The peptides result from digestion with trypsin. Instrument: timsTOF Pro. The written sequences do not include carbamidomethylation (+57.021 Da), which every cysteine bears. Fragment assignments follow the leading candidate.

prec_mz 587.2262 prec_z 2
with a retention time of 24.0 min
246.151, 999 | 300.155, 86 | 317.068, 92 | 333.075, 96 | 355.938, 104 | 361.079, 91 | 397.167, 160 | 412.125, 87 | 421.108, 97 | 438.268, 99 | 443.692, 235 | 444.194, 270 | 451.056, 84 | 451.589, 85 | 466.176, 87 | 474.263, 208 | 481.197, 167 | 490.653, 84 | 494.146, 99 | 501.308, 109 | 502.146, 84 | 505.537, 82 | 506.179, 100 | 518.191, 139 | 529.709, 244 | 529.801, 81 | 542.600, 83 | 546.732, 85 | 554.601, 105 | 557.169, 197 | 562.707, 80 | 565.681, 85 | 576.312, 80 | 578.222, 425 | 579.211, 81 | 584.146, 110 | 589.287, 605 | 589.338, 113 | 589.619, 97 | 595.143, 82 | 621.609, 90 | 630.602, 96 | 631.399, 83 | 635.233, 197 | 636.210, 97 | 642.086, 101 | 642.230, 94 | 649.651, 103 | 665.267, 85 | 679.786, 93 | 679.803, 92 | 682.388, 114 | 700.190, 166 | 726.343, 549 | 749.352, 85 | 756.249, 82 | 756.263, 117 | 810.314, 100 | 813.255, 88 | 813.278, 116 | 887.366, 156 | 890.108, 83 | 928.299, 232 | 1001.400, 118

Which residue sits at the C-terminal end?
That is arginine (R).

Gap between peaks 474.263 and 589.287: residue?
A residue mass of 115.027, that of aspartate (D), matches the observed gap of 115.024.

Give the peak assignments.
246.151: y2 +AR, 474.263: y4 +LD, 589.287: y5 +D, 726.343: y6 +H, 443.692: y7^2+ +C, 1001.400: y8 +D, 529.709: y9^2+ +G, 700.190: b6, 813.278: b7 +L, 928.299: b8 +D, 578.222: parent-18^2+, 481.197: int HDLD

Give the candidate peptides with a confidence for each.
1) DGDCHDLDAR | 0.99